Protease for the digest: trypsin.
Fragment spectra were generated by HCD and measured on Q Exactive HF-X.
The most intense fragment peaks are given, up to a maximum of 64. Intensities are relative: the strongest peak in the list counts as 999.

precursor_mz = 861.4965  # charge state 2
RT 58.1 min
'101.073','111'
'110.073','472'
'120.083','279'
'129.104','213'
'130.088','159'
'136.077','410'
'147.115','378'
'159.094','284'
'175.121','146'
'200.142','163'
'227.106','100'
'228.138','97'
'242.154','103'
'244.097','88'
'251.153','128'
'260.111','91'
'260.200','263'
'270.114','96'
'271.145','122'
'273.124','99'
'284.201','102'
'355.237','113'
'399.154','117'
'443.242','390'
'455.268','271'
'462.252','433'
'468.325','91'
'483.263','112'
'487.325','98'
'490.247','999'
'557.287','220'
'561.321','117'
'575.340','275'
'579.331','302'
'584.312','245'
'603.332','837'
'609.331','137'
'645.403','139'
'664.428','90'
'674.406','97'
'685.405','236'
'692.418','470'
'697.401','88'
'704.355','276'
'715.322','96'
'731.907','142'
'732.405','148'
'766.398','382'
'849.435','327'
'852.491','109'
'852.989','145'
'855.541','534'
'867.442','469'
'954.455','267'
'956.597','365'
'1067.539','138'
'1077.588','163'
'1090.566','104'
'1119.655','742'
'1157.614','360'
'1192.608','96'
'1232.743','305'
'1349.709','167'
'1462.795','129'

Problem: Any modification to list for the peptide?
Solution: Yes, the peptide is modified: cyclisation to pyroglutamate on the N-terminus.

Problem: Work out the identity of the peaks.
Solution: [(147.115, "y1+"), (260.200, "y2+"), (645.403, "y6+"), (855.541, "y8+"), (956.597, "y9+"), (1119.655, "y10+"), (1232.743, "y11+"), (685.405, "y12++"), (490.247, "b4+"), (603.332, "b5+"), (766.398, "b6+"), (867.442, "b7+"), (1077.588, "b9+"), (1349.709, "b12+"), (1462.795, "b13+"), (129.104, "y1-H2O+"), (130.088, "y1-NH3+"), (849.435, "b7-H2O+"), (609.331, "b11-H2O++"), (462.252, "a4+"), (575.340, "a5+"), (852.491, "precursor-H2O++"), (852.989, "precursor-NH3++"), (200.142, "internal NL-CO"), (228.138, "internal NL"), (242.154, "internal LQ"), (251.153, "internal HL"), (273.124, "internal SAN"), (483.263, "internal PISAN"), (101.073, "Imm-Q"), (110.073, "Imm-H"), (136.077, "Imm-Y")]

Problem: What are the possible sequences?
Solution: (pyro)-QLQHLYTPISANLIK
ID confidence: secure
Not ruled out: n/a

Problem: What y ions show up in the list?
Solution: y1, y2, y6, y8, y9, y10, y11 and y12.